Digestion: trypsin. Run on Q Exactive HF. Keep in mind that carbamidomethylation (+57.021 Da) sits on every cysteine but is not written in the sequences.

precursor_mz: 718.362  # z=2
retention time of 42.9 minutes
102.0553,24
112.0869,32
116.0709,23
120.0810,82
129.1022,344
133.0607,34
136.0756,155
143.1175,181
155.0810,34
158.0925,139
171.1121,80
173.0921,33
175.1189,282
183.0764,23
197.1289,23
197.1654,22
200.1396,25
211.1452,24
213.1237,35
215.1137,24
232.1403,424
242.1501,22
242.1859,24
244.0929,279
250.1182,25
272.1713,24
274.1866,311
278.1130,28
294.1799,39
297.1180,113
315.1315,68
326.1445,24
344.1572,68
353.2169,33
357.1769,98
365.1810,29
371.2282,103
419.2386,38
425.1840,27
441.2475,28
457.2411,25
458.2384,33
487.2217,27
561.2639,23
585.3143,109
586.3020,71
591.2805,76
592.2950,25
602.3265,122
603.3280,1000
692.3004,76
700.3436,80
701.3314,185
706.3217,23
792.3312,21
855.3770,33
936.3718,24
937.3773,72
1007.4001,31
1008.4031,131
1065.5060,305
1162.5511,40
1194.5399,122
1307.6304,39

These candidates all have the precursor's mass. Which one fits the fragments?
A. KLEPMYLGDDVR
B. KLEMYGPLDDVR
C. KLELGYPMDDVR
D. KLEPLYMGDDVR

It is D, KLEPLYMGDDVR. The number of matched b and y ions is 9 for A, 8 for B, 8 for C and 11 for D.

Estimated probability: 90%
Assignments:
| m/z | ion |
|---|---|
| 274.19 | y(2) |
| 1065.51 | y(9) |
| 175.12 | y(1) |
| 136.08 | imm. Y |
| 158.09 | y(1)-NH3 |
| 1194.54 | y(10) |
| 371.23 | b(3) |
| 692.30 | y(6) |
| 1162.55 | b(10) |
| 1307.63 | y(11) |
| 855.38 | y(7) |
| 458.24 | b(8)-NH3++ |
| 353.22 | b(3)-H2O |
| 112.09 | imm. R-NH3 |
| 487.22 | y(4)-NH3 |
| 102.06 | imm. E |
| 242.19 | b(2) |
| 561.26 | y(5) |